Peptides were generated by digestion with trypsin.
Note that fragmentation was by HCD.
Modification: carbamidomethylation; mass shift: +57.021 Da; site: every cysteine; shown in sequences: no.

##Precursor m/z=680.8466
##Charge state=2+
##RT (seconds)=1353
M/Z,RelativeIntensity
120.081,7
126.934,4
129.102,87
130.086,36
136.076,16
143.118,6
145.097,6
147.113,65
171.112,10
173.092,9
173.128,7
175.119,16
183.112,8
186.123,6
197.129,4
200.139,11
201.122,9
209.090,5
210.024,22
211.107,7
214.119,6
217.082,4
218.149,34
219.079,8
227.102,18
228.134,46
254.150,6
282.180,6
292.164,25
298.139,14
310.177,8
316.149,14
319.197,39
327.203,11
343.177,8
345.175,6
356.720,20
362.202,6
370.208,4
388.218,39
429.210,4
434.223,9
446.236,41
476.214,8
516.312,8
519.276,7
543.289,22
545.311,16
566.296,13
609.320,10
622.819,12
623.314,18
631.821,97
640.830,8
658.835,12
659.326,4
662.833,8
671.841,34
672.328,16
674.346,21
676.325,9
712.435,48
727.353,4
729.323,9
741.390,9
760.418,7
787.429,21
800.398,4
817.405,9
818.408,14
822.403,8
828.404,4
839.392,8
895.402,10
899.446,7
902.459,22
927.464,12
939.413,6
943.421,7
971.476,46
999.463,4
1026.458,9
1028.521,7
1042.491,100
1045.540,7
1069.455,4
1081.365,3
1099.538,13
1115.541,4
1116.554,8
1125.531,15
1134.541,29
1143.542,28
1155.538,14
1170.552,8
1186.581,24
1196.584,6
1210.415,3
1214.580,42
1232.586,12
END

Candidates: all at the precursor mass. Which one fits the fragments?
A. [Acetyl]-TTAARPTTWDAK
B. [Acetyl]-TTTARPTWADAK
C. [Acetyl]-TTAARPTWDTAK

Best fit: C
Matching the b and y ions to the spectrum gives 11 for A, 6 for B and 14 for C.

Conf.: near certain
Peak labels: [(129.102, "y(1)-18"), (130.086, "y(1)-17"), (147.113, "y(1)"), (200.139, "y(2)-18"), (201.122, "y(2)-17"), (218.149, "y(2)"), (227.102, "b(2)-18"), (298.139, "b(3)-18"), (316.149, "b(3)"), (319.197, "y(3)"), (434.223, "y(4)"), (543.289, "b(5)"), (609.320, "y(11)(2+)"), (623.314, "b(6)-17"), (671.841, "parent-18(2+)"), (672.328, "parent-17(2+)"), (741.390, "b(7)"), (800.398, "y(7)-18"), (818.408, "y(7)"), (927.464, "b(8)"), (1028.521, "y(9)-17"), (1042.491, "b(9)"), (1045.540, "y(9)"), (1099.538, "y(10)-17"), (1115.541, "a(10)"), (1125.531, "b(10)-18"), (1143.542, "b(10)"), (1186.581, "a(11)"), (1214.580, "b(11)")]